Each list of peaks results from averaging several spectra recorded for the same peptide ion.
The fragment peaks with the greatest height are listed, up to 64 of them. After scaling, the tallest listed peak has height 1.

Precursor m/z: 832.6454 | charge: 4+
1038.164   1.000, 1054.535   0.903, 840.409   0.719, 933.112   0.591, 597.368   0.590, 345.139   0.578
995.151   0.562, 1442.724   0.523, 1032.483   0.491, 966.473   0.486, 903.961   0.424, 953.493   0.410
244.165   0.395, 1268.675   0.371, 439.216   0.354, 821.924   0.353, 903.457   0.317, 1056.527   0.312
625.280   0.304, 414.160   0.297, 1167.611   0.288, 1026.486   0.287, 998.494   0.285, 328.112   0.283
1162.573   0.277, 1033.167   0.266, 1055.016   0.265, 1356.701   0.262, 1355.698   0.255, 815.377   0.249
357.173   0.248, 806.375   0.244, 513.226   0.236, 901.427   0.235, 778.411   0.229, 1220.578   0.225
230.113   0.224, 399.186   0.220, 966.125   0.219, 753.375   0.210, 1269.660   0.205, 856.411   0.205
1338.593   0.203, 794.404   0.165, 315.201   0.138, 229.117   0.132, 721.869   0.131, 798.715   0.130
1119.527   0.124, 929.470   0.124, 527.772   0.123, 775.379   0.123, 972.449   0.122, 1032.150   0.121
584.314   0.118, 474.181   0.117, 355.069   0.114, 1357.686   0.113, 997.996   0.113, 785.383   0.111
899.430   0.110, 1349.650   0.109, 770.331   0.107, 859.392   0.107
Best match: SQESVTEQDSKDSTYSLSSTLTLSKADYEK (high)
Modified residues: none
Theoretical neutral mass: 3326.5525 Da
Residues whose order the peaks leave open: S1-Q2, Q8-D9, S10-K11, D12-T14, A26-D27, Y28-K30
Ions assigned:
| m/z | ion |
|---|---|
| 328.11 | b3-NH3+ |
| 345.14 | b3+ |
| 414.16 | b4-H2O+ |
| 439.22 | y3+ |
| 474.18 | int TEQD |
| 513.23 | b5-H2O+ |
| 527.77 | y9++ |
| 584.31 | y10++ |
| 625.28 | y5+ |
| 721.87 | y13++ |
| 753.38 | y6+ |
| 775.38 | y21+++ |
| 778.41 | y14++ |
| 821.92 | y15++ |
| 840.41 | y7+ |
| 856.41 | y23+++ |
| 899.43 | y24+++ |
| 903.46 | y16++ |
| 903.96 | y16++ M+1 |
| 933.11 | y25+++ |
| 953.49 | y8+ |
| 966.13 | y26+++ |
| 966.47 | y26+++ M+1 |
| 995.15 | y27+++ |
| 1038.16 | y28+++ |
| 1054.54 | y9+ |
| 1055.02 | y19++ |
| 1162.57 | y21++ |
| 1167.61 | y10+ |
| 1268.68 | y11+ |
| 1269.66 | y11+ M+1 |
| 1355.70 | y12+ |
| 1356.70 | y12+ M+1 |
| 1357.69 | y12+ M+2 |
| 1442.72 | y13+ |

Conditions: MS/MS fragmentation: HCD.